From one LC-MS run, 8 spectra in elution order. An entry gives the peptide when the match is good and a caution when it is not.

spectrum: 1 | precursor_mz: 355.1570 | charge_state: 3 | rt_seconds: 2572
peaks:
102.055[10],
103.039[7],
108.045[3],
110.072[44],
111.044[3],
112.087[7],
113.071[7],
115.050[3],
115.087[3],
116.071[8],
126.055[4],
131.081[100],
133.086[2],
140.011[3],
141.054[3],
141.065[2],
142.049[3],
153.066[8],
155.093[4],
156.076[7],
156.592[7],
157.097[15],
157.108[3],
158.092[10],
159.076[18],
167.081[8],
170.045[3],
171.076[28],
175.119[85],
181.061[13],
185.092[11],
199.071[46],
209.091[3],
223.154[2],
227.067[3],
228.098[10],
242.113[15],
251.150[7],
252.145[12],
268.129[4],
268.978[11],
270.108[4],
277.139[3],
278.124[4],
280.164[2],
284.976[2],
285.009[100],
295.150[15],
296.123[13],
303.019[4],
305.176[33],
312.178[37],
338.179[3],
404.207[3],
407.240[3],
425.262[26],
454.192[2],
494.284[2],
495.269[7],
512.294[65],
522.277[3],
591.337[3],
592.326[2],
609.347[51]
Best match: SAS(ph)EPSLHR [90%] or S(ph)ASEPSLHR [5%]
The peaks do not settle the modification site.
Elemental formula: C40H67N14O18P; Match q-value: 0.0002; Order not fixed by the main ion series: S1-A2, S3-E4
Marked peaks for the first candidate: y(1)+ 175.119; y(2)+ 312.178; y(2)++ 156.592; y(3)+ 425.262; y(4)+ 512.294; y(5)+ 609.347; y(5)++ 305.176; b(2)+ 159.076; y(1)-H2O+ 157.108; y(1)-NH3+ 158.092; y(2)-NH3+ 295.150; y(4)-H2O+ 494.284; y(4)-NH3+ 495.269; y(5)-H2O+ 591.337; y(7)-H3PO4++ 404.207; b(2)-H2O+ 141.065; b(3)-H3PO4+ 228.098; b(5)-H3PO4+ 454.192; a(2)+ 131.081; internal-PS-CO 157.097; internal-PS-H2O 167.081; internal-PS 185.092; internal-LH-CO 223.154; internal-LH 251.150; internal-SLH 338.179; immonium E 102.055; immonium H 110.072; immonium R-NH3 112.087

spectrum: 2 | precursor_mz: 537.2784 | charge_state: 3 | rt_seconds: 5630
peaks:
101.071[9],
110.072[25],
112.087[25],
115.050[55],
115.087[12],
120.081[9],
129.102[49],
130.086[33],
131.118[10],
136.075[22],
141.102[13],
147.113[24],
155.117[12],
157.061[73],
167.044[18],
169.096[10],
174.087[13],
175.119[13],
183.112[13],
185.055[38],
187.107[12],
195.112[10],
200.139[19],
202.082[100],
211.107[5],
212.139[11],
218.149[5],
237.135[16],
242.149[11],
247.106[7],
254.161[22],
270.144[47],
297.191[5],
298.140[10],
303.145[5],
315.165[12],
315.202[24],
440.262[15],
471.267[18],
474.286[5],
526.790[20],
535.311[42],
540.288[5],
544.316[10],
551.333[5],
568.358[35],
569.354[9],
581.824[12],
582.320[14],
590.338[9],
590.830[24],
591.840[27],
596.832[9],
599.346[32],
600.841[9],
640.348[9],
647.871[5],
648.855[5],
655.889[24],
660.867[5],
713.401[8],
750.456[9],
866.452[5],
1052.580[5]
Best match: SNIQYRS(ph)LPRPAK [99%]
Elemental formula: C67H113N22O22P; Order not fixed by the main ion series: S1-N2, Q4-L8, P9-R10
Marked peaks: y(1)+ 147.113; y(2)+ 218.149; y(3)+ 315.202; y(5)+ 568.358; b(2)+ 202.082; b(3)+ 315.165; y(1)-H2O+ 129.102; y(1)-NH3+ 130.086; y(2)-H2O+ 200.139; y(3)-H2O+ 297.191; y(5)-NH3+ 551.333; y(7)-H3PO4+ 750.456; y(9)-H3PO4++ 535.311; y(10)-H3PO4++ 599.346; y(11)-H3PO4++ 655.889; b(2)-NH3+ 185.055; b(3)-NH3+ 298.140; a(2)+ 174.087; immonium Q 101.071; immonium R-NH3 112.087; immonium Y 136.075

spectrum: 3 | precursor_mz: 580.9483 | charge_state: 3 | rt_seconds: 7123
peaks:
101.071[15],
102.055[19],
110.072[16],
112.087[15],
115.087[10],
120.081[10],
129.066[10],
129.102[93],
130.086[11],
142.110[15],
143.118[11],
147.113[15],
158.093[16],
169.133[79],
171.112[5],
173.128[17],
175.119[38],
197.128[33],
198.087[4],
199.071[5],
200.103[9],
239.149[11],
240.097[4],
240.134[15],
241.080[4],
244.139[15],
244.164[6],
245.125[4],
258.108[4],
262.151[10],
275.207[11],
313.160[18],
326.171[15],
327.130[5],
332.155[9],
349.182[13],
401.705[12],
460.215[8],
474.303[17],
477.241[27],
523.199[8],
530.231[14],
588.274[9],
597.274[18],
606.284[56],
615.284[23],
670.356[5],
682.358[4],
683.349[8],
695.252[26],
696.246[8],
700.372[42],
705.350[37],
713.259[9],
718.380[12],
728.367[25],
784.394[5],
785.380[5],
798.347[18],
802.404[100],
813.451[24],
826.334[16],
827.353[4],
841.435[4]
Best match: RSS(ph)GTSGLLPVEQSSR [50%] or RSSGT(ph)SGLLPVEQSSR [25%] or RS(ph)SGTSGLLPVEQSSR [15%] or RSSGTS(ph)GLLPVEQSSR [5%]
The peaks do not settle the modification site.
Marked peaks for the first candidate: y(1)+ 175.119; y(2)+ 262.151; y(3)+ 349.182; y(4)+ 477.241; y(5)+ 606.284; y(6)+ 705.350; y(7)+ 802.404; y(7)++ 401.705; b(2)+ 244.139; b(7)+ 713.259; y(1)-NH3+ 158.093; y(2)-NH3+ 245.125; y(3)-NH3+ 332.155; y(4)-NH3+ 460.215; y(5)-H2O+ 588.274; y(7)-H2O+ 784.394; y(7)-NH3+ 785.380; b(3)-H3PO4+ 313.160; b(7)-H3PO4+ 615.284; b(7)-H2O+ 695.252; b(8)-H3PO4+ 728.367; internal-GL-CO 143.118; internal-PV-CO 169.133; internal-GL 171.112; internal-PV 197.128; internal-EQ-H2O 240.097; internal-EQ 258.108; internal-PVE 326.171; immonium Q 101.071; immonium E 102.055; immonium R-NH3 112.087

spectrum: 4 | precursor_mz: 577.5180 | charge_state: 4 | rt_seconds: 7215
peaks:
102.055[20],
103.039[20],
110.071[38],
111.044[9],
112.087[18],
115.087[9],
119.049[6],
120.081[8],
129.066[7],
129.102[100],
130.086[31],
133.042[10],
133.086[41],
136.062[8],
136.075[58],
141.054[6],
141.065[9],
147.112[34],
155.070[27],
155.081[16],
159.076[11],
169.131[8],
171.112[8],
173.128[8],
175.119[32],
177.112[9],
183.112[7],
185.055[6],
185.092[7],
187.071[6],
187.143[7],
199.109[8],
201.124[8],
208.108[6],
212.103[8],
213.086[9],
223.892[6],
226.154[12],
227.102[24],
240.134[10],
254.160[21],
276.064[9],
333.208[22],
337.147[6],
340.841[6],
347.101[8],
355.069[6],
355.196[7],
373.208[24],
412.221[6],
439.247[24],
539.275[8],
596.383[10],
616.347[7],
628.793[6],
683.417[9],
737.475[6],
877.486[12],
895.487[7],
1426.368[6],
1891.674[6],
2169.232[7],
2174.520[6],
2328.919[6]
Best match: KPESPYGNLC(cam)DAPDS(ph)PRPVK [85%] or anything else [15%]
Elemental formula: C96H152N27O35PS; Order not fixed by the main ion series: K1-P2, S4-P5, Y6-S15, P16-V19
Marked peaks: y(1)+ 147.112; y(5)+ 596.383; b(2)+ 226.154; b(3)+ 355.196; b(5)+ 539.275; y(1)-H2O+ 129.102; y(1)-NH3+ 130.086; y(6)-H3PO4++ 333.208; y(8)-H3PO4+ 877.486; y(8)-H3PO4++ 439.247; internal-C(cam)DA 347.101; immonium E 102.055; immonium R-NH3 112.087; immonium C(cam) 133.042; immonium Y 136.075

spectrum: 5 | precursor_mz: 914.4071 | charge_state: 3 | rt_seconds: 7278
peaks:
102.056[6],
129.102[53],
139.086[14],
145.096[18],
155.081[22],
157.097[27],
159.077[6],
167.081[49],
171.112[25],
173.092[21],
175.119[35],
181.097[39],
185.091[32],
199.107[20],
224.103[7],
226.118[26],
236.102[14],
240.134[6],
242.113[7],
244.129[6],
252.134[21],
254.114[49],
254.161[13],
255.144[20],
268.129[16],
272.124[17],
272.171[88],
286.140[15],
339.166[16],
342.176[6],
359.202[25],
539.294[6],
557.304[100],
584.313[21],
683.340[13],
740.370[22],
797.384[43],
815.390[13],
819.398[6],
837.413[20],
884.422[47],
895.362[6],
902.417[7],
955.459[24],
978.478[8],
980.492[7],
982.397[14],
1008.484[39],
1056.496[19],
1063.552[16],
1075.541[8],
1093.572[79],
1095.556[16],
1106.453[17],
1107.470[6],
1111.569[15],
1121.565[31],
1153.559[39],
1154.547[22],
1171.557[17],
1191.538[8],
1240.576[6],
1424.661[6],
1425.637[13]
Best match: ATASPRPS(ph)SGNIPSSPTASGGGS(ph)PTSPR [50%] or ATASPRPSS(ph)GNIPSSPTASGGGS(ph)PTSPR [40%] or ATAS(ph)PRPSSGNIPSSPTASGGGS(ph)PTSPR [5%]
The peaks do not settle the modification site.
Marked peaks for the first candidate: y(1)+ 175.119; y(2)+ 272.171; y(3)+ 359.202; y(5)+ 557.304; y(9)+ 895.362; y(10)+ 982.397; b(2)+ 173.092; b(3)+ 244.129; b(6)+ 584.313; b(11)+ 1106.453; y(2)-H2O+ 254.161; y(2)-NH3+ 255.144; y(3)-NH3+ 342.176; y(5)-H2O+ 539.294; y(7)-H3PO4+ 683.340; y(8)-H3PO4+ 740.370; y(9)-H3PO4+ 797.384; y(10)-H3PO4+ 884.422; y(11)-H3PO4+ 955.459; y(12)-H3PO4+ 1056.496; y(13)-H3PO4+ 1153.559; y(14)-H3PO4+ 1240.576; y(16)-H3PO4+ 1424.661; b(2)-H2O+ 155.081; b(3)-H2O+ 226.118; b(9)-H3PO4+ 837.413; b(11)-H3PO4+ 1008.484; b(12)-H3PO4+ 1121.565; a(2)+ 145.096; internal-SP-CO 157.097; internal-AS 159.077; internal-SP-H2O 167.081; internal-PT-CO 171.112; internal-PT-H2O 181.097; internal-SP 185.091; internal-PT 199.107; internal-PSS-H2O 254.114; internal-SPT-H2O 268.129; internal-PSS 272.124; internal-SPT 286.140

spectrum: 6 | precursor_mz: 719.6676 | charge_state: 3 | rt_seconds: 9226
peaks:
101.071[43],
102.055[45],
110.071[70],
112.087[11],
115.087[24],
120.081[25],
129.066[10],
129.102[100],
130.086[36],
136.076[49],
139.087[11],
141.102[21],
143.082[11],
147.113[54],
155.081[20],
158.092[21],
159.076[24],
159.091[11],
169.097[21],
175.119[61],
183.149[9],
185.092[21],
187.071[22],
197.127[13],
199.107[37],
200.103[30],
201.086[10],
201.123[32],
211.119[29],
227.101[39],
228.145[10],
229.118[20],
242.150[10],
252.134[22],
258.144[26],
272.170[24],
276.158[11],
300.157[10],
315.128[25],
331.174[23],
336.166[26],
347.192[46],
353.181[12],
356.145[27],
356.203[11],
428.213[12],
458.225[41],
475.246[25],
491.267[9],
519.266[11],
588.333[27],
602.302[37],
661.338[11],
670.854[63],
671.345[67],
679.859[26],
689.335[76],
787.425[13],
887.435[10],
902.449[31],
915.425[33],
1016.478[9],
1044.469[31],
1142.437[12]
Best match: ARQYTS(ph)PEEIDAQLQAEK [65%] or ARQYT(ph)SPEEIDAQLQAEK [30%]
The peaks do not settle the modification site.
Marked peaks for the first candidate: y(1)+ 147.113; y(2)+ 276.158; y(3)+ 347.192; y(4)+ 475.246; y(5)+ 588.333; y(7)+ 787.425; y(8)+ 902.449; b(2)+ 228.145; b(3)+ 356.203; b(4)+ 519.266; b(9)+ 1142.437; y(1)-H2O+ 129.102; y(1)-NH3+ 130.086; y(2)-H2O+ 258.144; y(4)-NH3+ 458.225; b(2)-NH3+ 211.119; b(5)-H2O+ 602.302; b(6)-H3PO4+ 689.335; b(8)-H3PO4+ 915.425; b(9)-H3PO4+ 1044.469; internal-IDA 300.157; internal-DAQ 315.128; internal-PEE 356.145; internal-IDAQ 428.213; immonium Q 101.071; immonium E 102.055; immonium R-NH3 112.087; immonium Y 136.076

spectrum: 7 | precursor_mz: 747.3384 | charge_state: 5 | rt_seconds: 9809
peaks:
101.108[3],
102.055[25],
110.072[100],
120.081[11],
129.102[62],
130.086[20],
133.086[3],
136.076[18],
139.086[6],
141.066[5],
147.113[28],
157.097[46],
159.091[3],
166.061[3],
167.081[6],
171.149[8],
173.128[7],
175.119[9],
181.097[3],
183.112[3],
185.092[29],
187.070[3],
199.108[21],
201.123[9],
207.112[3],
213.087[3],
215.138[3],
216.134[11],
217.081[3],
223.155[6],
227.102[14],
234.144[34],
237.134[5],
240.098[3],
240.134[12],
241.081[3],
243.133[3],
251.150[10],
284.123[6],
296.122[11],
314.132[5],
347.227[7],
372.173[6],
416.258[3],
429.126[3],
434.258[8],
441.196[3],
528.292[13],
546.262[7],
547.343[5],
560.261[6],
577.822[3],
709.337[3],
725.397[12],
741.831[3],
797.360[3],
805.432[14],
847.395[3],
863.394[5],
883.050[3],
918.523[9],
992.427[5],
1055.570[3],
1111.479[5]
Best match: SPEGEQEDRPGLHAYEKEDS(ph)DEVHLEELSLSK [70%] or S(ph)PEGEQEDRPGLHAYEKEDSDEVHLEELSLSK [10%] or SPEGEQEDRPGLHAY(ph)EKEDSDEVHLEELSLSK [5%]
The peaks do not settle the modification site.
Marked peaks for the first candidate: y(1)+ 147.113; y(2)+ 234.144; y(3)+ 347.227; y(4)+ 434.258; y(5)+ 547.343; y(7)+ 805.432; y(8)+ 918.523; y(9)+ 1055.570; y(9)++ 528.292; y(10)++ 577.822; b(2)+ 185.092; b(3)+ 314.132; y(1)-H2O+ 129.102; y(1)-NH3+ 130.086; y(2)-H2O+ 216.134; b(2)-H2O+ 167.081; b(3)-H2O+ 296.122; a(2)+ 157.097; internal-LS-CO 173.128; internal-LS-H2O 183.112; internal-EG 187.070; internal-PE-CO 199.108; internal-LS 201.123; internal-LE-CO 215.138; internal-LH-CO 223.155; internal-PE 227.102; internal-VH 237.134; internal-LE 243.133; internal-LH 251.150; internal-PEG 284.123; internal-LEE 372.173; immonium K 101.108; immonium E 102.055; immonium H 110.072; immonium Y 136.076

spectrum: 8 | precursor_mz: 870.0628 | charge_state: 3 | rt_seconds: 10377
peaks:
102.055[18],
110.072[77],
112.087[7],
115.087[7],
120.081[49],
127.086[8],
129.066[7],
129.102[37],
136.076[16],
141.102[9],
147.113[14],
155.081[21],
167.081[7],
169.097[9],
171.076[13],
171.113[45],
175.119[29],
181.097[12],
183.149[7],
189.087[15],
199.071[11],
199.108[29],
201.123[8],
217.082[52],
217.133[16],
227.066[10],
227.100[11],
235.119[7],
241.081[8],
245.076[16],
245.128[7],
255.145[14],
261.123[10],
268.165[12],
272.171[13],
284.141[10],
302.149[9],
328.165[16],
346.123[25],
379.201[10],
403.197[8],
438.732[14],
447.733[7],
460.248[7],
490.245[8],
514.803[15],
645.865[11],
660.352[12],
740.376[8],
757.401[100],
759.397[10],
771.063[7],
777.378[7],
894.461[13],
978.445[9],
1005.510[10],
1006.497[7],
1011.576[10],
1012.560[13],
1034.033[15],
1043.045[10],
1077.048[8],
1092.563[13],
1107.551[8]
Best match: TPFGPLSSRS(ph)APAS(ph)PTHPGLMSPR [35%] or TPFGPLSS(ph)RSAPAS(ph)PTHPGLMSPR [15%] or TPFGPLS(ph)SRSAPAS(ph)PTHPGLMSPR [15%] or TPFGPLSS(ph)RS(ph)APASPTHPGLMSPR [5%] or anything else [30%]
The peaks do not settle the modification site.
Marked peaks for the first candidate: y(1)+ 175.119; y(2)+ 272.171; y(4)+ 490.245; y(6)+ 660.352; y(7)+ 757.401; y(7)++ 379.201; y(8)+ 894.461; y(8)++ 447.733; y(10)+ 1092.563; b(2)+ 199.108; b(4)+ 403.197; y(2)-NH3+ 255.145; y(7)-NH3+ 740.376; y(8)-H2O++ 438.732; b(2)-H2O+ 181.097; b(3)-H2O+ 328.165; a(2)+ 171.113; internal-GP-CO 127.086; internal-AP-CO 141.102; internal-GP 155.081; internal-AP 169.097; internal-LS 201.123; internal-PF-CO 217.133; internal-HP 235.119; internal-PF 245.128; internal-GPL 268.165; internal-PFG 302.149; immonium H 110.072; immonium R-NH3 112.087; immonium F 120.081

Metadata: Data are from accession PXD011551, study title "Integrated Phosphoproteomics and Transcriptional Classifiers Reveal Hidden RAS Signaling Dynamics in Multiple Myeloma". Sample species: Homo sapiens. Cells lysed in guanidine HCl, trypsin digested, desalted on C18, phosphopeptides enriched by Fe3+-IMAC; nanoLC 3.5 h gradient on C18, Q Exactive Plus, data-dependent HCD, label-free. Recorded for this sample: health: multiple myeloma; strain: MM.1S; extract: phosphopeptide enrichment (Fe3+-IMAC). Cleavage enzyme: trypsin. Instrument used: Q Exactive Plus. Fragmentation used: HCD.